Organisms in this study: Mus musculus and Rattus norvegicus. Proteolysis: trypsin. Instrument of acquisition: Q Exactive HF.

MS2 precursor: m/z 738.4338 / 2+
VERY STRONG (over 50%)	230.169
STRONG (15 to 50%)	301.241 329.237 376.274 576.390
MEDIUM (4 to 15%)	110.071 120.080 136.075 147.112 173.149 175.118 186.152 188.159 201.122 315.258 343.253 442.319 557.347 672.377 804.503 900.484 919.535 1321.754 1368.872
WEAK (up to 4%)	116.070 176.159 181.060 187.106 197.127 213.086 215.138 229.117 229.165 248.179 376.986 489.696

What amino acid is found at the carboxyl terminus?
It is lysine (K).

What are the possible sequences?
1) (tmt)-VIDDLDTVK(tmt) [0.99]

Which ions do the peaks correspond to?
| m/z | ion |
|---|---|
| 376.274 | y1 |
| 576.390 | y3 |
| 804.503 | y5 |
| 919.535 | y6 |
| 329.237 | b1 |
| 442.319 | b2 |
| 557.347 | b3 |
| 672.377 | b4 |
| 900.484 | b6 |
| 301.241 | a1 |
| 230.169 | tag ion |

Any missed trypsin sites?
The peptide contains none.

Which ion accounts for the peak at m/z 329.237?
The m/z 329.237 peak is b1, meaning the first residue (V), charge 1+.

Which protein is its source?
E3 ubiquitin-protein ligase MIB2 (Mib2, Q68LP1, Rattus norvegicus), residues 336 to 344.